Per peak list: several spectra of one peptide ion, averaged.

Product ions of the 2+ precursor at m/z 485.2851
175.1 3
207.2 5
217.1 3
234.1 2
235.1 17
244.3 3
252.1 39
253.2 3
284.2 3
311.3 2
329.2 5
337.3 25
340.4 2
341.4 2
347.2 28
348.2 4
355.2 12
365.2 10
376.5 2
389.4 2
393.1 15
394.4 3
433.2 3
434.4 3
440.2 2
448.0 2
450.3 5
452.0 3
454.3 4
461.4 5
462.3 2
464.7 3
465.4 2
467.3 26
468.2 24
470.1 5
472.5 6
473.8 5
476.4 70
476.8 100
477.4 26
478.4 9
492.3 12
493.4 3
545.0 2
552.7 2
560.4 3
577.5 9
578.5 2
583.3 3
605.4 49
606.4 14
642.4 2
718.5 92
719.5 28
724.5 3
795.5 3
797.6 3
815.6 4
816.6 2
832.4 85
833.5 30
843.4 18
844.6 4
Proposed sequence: HNLLVFAR
Estimated confidence: 0.99
Close rivals: nothing close
Mods: none; Calculated mass: 968.5556 Da; Matched intensity: 63%; Backbone bonds with an ion: 7 of 7; From protein: Intermembrane lipid transfer protein vps1302 (vps1302, O42926); Location: 1951-1958; Taxon: Schizosaccharomyces pombe; Order taken from the database: none
Peak labels: 175.1 [y1]; 393.1 [y3]; 492.3 [y4]; 605.4 [y5]; 718.5 [y6]; 832.4 [y7]; 252.1 [b2]; 365.2 [b3]; 577.5 [b5]; 724.5 [b6]; 795.5 [b7]; 234.1 [b2-H2O]; 235.1 [b2-NH3]; 347.2 [b3-H2O]; 560.4 [b5-NH3]; 337.3 [a3]; 450.3 [a4]; 476.4 [parent-H2O^2]; 493.4 [y4+i]; 578.5 [b5+i]; 606.4 [y5+i]; 719.5 [y6+i]; 833.5 [y7+i]

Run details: Origin (species): Schizosaccharomyces pombe. The fragmentation method was CID. MS2 resolution: low (0.5 m/z tolerance).